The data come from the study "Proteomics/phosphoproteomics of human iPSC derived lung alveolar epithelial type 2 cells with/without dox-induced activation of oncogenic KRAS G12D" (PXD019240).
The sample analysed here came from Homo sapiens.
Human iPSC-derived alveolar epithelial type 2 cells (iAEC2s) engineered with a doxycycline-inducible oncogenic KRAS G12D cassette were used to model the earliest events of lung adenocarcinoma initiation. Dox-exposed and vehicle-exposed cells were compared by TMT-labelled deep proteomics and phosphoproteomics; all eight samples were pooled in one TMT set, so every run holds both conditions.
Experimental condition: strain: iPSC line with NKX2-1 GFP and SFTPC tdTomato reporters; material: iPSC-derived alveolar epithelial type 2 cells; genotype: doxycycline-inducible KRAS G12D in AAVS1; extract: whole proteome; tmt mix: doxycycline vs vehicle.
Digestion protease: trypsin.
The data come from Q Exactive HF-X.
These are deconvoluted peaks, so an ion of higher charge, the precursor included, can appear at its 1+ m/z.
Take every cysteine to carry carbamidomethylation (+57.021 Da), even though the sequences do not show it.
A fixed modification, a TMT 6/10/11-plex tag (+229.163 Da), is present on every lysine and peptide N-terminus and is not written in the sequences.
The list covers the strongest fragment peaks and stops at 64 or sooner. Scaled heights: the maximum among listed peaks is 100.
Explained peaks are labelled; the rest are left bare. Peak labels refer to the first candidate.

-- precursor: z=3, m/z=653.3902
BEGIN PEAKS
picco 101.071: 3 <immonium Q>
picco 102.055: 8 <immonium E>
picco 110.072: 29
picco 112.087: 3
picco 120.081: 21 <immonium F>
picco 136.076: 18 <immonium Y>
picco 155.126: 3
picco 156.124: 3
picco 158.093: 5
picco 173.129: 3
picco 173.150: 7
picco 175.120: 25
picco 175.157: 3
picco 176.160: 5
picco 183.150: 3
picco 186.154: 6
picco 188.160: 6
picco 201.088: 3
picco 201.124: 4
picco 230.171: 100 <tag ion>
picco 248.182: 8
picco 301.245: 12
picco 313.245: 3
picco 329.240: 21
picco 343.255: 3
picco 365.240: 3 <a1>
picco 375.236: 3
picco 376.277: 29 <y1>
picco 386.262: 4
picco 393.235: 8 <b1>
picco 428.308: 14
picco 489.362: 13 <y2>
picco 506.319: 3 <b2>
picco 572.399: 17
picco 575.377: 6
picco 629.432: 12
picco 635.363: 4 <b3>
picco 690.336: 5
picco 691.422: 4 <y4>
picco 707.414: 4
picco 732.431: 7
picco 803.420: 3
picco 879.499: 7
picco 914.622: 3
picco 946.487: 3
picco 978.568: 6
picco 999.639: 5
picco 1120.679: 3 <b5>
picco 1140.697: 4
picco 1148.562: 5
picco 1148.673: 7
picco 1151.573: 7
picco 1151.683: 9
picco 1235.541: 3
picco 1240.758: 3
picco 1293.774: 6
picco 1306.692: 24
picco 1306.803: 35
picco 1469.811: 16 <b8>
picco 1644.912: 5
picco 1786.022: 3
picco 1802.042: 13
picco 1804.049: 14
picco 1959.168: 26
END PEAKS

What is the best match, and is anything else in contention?
  YLEKQFSDLK - 99%

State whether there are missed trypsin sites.
1, namely after K4.

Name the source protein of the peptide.
Phosphopentomutase (PGM2, Q96G03), residues 88 to 97.

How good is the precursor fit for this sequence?
The calculated value is m/z 653.3904, and the resulting error is -0.3 ppm.